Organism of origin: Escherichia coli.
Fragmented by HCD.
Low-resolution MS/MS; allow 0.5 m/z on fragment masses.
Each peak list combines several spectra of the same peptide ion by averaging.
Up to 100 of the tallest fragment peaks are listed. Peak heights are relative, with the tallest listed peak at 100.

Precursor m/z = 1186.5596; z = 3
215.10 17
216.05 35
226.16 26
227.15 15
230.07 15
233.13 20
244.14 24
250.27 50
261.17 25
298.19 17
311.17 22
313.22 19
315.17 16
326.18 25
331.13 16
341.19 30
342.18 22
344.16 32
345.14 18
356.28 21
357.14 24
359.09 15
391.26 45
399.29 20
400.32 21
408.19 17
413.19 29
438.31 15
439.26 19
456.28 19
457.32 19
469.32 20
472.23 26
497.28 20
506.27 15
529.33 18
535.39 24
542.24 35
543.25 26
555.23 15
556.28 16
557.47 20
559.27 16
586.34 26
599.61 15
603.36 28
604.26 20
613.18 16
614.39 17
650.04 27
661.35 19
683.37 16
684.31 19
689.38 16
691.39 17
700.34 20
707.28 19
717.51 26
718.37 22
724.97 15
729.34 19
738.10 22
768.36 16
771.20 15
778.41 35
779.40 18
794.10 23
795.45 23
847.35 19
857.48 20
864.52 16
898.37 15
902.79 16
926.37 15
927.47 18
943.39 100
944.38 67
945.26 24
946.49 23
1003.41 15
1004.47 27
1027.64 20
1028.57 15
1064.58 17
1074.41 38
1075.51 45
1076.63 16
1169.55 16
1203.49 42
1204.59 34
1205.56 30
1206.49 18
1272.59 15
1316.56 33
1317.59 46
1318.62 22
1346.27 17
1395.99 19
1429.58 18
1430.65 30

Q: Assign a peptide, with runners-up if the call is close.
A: GASQQVELPPFAEFWQANQLIEMPENPDSER
Estimated probability: 0.99

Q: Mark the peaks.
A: b3 = 216.05, b4-H2O = 326.18, b4 = 344.16, y3 = 391.26, b5 = 472.23, y4 = 506.27, y5 = 603.36, b7 = 700.34, y8-NH3 = 926.37, y8 = 943.39, y8 13C = 944.38, y9 = 1074.41, y10 = 1203.49, y10 13C = 1204.59, y11 = 1316.56, y12 or y24^2+ = 1429.58

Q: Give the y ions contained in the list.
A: y3, y4, y5, y8, y9, y10 and y11.

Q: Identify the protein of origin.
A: Biotin sulfoxide reductase (bisC, P20099), residues 547 to 577.